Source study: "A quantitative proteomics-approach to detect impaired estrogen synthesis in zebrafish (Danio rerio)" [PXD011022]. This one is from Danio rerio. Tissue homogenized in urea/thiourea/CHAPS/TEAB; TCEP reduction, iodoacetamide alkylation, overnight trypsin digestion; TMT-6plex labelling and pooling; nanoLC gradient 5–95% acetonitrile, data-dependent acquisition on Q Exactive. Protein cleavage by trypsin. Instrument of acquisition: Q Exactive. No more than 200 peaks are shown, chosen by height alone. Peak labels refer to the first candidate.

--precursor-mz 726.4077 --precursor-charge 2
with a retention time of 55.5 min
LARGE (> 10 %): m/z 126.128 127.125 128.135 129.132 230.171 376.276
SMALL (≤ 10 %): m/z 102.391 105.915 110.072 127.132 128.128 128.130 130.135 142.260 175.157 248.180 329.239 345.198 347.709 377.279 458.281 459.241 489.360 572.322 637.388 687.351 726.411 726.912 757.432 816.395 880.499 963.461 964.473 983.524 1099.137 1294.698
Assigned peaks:
376.276  y1 +K[TMT6plex]
489.360  y2 +L
880.499  y5 +DEF
345.198  b1 +[TMT6plex]-D
459.241  b2 +N
572.322  b3 +I
687.351  b4 +D
816.395  b5 +E
963.461  b6 +F
726.411  prec^2+
230.171  whole tag
126.128  reporter ion
127.125  reporter ion
127.132  reporter ion
128.128  reporter ion
128.130  reporter ion
128.135  reporter ion
129.132  reporter ion
130.135  reporter ion
377.279  y1 13C
726.912  prec^2+ 13C
Best match: [TMT6plex]-DNIDEFLK[TMT6plex], probability 99%
Modifications: a TMT 6/10/11-plex tag on the N-terminus and a TMT 6/10/11-plex tag on K8; Molecular formula: C60[13C]8H108N12[15N]2O20; Calculated monoisotopic mass: 1450.8073 Da; Precursor mass error: -4.5 ppm; Intensity explained: 90%; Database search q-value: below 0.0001; From protein: Serine/threonine-protein kinase VRK1 (vrk1, Q7ZUS1); Protein positions: 281-288; Stretches of unproven order: none